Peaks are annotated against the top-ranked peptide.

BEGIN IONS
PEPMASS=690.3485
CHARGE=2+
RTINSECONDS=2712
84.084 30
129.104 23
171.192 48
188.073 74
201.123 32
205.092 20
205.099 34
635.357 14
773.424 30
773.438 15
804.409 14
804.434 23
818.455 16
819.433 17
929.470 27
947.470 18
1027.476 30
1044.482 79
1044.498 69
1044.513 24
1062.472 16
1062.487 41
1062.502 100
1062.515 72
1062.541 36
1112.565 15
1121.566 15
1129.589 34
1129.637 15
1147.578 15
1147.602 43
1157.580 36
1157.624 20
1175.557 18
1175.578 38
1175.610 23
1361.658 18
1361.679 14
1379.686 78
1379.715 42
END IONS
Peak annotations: y1 +W (205.099), b6 (819.433), b8 +QD (1062.515), b9 +I (1175.610), b7-H2O (929.470), b8-H2O (1044.513), b9-H2O (1157.580)
Proposed sequence: EEKRYLQDIW
Conf.: fairly high
Alternative assignments: nothing close
Chemical formula: C63H94N16O19; Theoretical neutral mass: 1378.6881 Da; Precursor error: -4.1 ppm; Matched intensity: 18%; Cleavages seen: 3 of 9; Protein's organism: Homo sapiens

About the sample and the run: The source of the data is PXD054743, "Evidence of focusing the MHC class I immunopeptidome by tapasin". Species: Homo sapiens. Experimental condition: strain: LCL 721.220; material: B-lymphoblast cell line; genotype: HLA-B*44:02 with tapasin; extract: MHC class I immunoaffinity purified peptides, acid eluted; fraction: 3. No protease was used to prepare these peptides. The experiment used TripleTOF 5600 as its mass spectrometer.